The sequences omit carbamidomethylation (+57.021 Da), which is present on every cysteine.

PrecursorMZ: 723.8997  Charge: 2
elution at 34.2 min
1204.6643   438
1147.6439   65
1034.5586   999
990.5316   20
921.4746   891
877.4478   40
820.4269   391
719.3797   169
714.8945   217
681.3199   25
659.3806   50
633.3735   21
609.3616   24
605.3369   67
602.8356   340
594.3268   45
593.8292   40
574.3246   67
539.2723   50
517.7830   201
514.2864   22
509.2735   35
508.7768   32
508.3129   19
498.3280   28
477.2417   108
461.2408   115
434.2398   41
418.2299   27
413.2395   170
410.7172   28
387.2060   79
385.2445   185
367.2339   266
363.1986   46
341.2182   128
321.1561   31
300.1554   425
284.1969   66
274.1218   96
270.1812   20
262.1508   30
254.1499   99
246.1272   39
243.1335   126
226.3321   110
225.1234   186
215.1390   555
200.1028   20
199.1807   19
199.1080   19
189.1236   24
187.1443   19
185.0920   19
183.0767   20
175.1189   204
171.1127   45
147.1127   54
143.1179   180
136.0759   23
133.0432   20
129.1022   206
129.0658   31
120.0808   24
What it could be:
1. EIGILTTNKNTSR - 99%
Molecular formula: C60H107N19O22; Intensity explained: 80%; Bonds covered: 12 of 12; Order taken from the database: none
Peak labels: 1034.56 = y(9)+, 921.47 = y(8)+, 215.14 = a(2)+, 1204.66 = y(11)+, 300.16 = b(3)+, 820.43 = y(7)+, 602.84 = y(11)++, 714.89 = p-H2O++, 175.12 = y(1)+, 517.78 = y(9)++, 225.12 = b(2)-H2O+, 385.24 = a(4)+, 143.12 = internal-IG-CO, 413.24 = b(4)+, 719.38 = y(6)+, 243.13 = b(2)+, 461.24 = y(8)++, 477.24 = y(4)+, 574.32 = y(10)++, 605.34 = y(5)+, 284.20 = internal-IGI, 1147.64 = y(10)+, 659.38 = y(12)++, 363.20 = y(3)+, 171.11 = internal-IG, 594.33 = y(11)-NH3++, 593.83 = y(11)-H2O++, 509.27 = y(9)-NH3++, 508.78 = y(9)-H2O++, 262.15 = y(2)+, 410.72 = y(7)++, 609.36 = b(6)-H2O+, 508.31 = b(5)-H2O+

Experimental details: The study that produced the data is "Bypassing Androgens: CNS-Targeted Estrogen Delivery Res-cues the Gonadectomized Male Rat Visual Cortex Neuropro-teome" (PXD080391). Sample species: Rattus norvegicus. Experimental condition: strain: Brown Norway; material: visual cortex. Peptides were produced with trypsin as the protease. The mass spectrometer used for acquisition was Orbitrap Exploris 480.